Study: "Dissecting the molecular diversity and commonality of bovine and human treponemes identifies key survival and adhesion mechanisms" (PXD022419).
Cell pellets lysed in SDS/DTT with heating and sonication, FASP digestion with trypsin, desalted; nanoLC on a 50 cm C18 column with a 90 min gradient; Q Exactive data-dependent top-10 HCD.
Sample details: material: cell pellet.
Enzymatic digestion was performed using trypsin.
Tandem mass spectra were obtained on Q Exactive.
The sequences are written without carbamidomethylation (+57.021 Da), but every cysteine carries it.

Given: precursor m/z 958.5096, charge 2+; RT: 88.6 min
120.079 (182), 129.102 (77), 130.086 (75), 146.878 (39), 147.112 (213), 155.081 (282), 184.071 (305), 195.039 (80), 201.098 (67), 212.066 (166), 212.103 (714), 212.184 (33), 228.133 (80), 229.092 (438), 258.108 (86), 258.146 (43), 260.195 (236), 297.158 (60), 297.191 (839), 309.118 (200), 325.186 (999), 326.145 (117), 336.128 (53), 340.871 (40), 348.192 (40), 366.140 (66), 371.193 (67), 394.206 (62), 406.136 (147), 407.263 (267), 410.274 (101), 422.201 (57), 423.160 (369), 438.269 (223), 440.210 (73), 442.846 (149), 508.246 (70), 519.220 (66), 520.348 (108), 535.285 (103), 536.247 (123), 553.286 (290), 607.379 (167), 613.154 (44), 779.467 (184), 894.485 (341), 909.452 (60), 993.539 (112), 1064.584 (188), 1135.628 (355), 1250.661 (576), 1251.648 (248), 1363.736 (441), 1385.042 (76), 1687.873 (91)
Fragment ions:
147.11: y1
260.20: y2
407.26: y3
520.35: y4
607.38: y5
779.47: y7
894.49: y8
1064.58: y10
1135.63: y11
1250.66: y12
1363.74: y13
229.09: b2
326.15: b3
129.10: y1-H2O
130.09: y1-NH3
212.07: b2-NH3
309.12: b3-NH3
366.14: b4-NH3
423.16: b5-NH3
536.25: b6-NH3
201.10: a2
155.08: internal PG
212.10: internal NP
228.13: internal GGL
258.11: internal DAA
325.19: internal PGGL
348.19: internal SLF
371.19: internal IDAA
438.27: internal PGGLI
120.08: imm F
Potential peptides: {"NNPGGLIDAAVDTASLFIK": "99%"}
PTMs: none
Calculated mass: 1915.0051 Da
Explained intensity: 70%
Cleavages seen: 13 of 18
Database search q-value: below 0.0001
Stretches of unproven order: G4-L6, A10-V11, T13-A14